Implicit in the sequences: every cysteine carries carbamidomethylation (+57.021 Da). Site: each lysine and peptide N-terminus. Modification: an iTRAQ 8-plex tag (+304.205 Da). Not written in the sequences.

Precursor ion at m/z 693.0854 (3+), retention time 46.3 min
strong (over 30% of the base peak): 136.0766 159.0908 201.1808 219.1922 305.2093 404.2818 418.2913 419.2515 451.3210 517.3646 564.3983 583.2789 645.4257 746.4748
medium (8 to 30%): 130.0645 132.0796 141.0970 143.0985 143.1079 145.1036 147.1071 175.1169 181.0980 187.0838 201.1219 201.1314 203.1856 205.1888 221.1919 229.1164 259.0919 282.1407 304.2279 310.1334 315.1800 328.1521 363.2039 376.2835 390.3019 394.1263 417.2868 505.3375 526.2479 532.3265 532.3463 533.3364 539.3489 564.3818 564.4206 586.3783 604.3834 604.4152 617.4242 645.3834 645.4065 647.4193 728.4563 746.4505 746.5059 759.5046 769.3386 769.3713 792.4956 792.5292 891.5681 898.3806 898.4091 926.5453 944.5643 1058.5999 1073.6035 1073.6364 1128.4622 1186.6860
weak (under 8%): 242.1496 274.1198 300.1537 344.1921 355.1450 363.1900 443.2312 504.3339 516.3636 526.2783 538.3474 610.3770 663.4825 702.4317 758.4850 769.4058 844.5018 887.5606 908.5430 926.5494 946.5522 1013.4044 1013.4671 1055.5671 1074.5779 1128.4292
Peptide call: VLQTPTEIVEVLK [confident, 99%]
Modifications: only the fixed ones
Formula: C81[13C]14H165N21[15N]2O27
Error: -15.0 ppm
Explained intensity: 24%
Taxon: Arachis hypogaea
Observed mass: 2076.234 Da
Stretches of unproven order: P5-T6, V9-E10
Explained peaks: b1 = 404.2818, y1 = 451.3210, b2 = 517.3646, b3 = 645.4257, b4 = 746.4748, y2 = 564.3983, b7 = 1073.6035, int PTE = 328.1521, b4-18 = 728.4563, a1 = 376.2835, a3 = 617.4242, b6 = 944.5643, y5 = 891.5681, b8 = 1186.6860, b6-18 = 926.5494, y3 = 663.4825, int TPT = 300.1537

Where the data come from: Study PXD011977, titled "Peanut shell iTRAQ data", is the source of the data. The sample originates from Arachis hypogaea. Digestion protease: trypsin. Tandem mass spectra were obtained on TripleTOF 5600.